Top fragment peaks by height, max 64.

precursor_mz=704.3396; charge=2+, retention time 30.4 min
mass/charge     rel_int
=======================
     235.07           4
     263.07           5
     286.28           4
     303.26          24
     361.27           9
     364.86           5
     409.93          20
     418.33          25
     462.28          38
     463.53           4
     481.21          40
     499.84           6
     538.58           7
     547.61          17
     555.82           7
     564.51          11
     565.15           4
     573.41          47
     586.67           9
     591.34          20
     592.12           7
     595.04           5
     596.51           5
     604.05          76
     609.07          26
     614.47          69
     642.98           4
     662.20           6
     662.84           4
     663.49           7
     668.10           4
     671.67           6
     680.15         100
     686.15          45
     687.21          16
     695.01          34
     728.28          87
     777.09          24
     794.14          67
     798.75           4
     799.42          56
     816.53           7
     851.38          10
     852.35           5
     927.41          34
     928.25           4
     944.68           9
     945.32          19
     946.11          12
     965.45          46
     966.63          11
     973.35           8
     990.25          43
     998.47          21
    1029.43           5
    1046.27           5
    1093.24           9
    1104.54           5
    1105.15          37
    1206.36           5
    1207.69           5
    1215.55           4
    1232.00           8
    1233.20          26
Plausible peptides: {"DFFAQANPVDQR": 0.99}
Modifications: none | Chemical formula: C62H90N18O20 | Calculated monoisotopic mass: 1406.6579 Da | Precursor mass error: +4.8 ppm | Matched intensity: 60% | Bond coverage: 8 of 11 | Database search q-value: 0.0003 | From protein: beta-galactosidase (Amuc_0824, B2UQC2) | Position in protein: 263-274 | Species: Akkermansia muciniphila | Measured neutral mass: 1406.665 Da | Stretches of unproven order: D1-F2, P8-V9, Q11-R12
Identified fragments: {"y2": 303.26, "y3": 418.33, "y5": 614.47, "y6": 728.28, "y6^2+": 364.86, "y7": 799.42, "y8": 927.41, "y9": 998.47, "y9^2+": 499.84, "y10^2+": 573.41, "b2": 263.07, "b3": 409.93, "b4": 481.21, "b5": 609.07, "b6": 680.15, "b7": 794.14, "b9": 990.25, "b5-H2O": 591.34, "b6-H2O": 662.20, "b7-NH3": 777.09, "b9-NH3": 973.35, "b11-H2O": 1215.55, "a2": 235.07, "parent-H2O^2+": 695.01, "y8 M+1": 928.25}

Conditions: The biological material was derived from Akkermansia muciniphila ATCC BAA-835. Protease for the digest: trypsin. Spectra were acquired by CID fragmentation; the instrument was LTQ Orbitrap. Expect fragment mass errors of up to 0.5 m/z.